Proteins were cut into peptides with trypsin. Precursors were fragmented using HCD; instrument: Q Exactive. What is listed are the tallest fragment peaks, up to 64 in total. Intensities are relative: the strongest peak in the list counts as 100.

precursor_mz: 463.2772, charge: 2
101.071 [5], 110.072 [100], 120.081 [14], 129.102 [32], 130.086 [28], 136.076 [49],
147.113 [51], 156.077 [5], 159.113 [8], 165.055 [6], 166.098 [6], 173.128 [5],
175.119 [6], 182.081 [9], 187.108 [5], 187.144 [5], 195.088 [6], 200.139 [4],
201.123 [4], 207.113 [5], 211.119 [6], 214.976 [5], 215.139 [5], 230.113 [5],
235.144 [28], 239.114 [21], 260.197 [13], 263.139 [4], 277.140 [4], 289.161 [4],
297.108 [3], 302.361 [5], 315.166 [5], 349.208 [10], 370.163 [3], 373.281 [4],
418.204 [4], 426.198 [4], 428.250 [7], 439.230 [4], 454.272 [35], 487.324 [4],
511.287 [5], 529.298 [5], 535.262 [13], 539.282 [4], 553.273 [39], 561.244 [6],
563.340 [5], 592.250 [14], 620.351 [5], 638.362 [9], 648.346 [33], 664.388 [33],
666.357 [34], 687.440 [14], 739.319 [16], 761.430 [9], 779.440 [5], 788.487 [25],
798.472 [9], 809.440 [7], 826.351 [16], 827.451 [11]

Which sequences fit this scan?
HTTVNLIK
Estimated probability: 99%

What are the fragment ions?
immonium H = 110.072 | y1-H2O = 129.102 | y1-NH3 = 130.086 | y1 = 147.113 | internal-TV-CO = 173.128 | internal-TV = 201.123 | a2 = 211.119 | b2 = 239.114 | y2 = 260.197 | b5^2 = 277.140 | internal-TVN = 315.166 | y3 = 373.281 | internal-TVNL = 428.250 | b4 = 439.230 | precursor-H2O^2 = 454.272 | y4 = 487.324 | b5-H2O = 535.262 | b5 = 553.273 | a6 = 638.362 | b6-H2O = 648.346 | b6 = 666.357 | y6 = 687.440 | b7-H2O = 761.430 | b7 = 779.440 | y7 = 788.487

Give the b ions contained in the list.
b2, b4, b5, b6 and b7.

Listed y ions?
y1, y2, y3, y4, y6 and y7.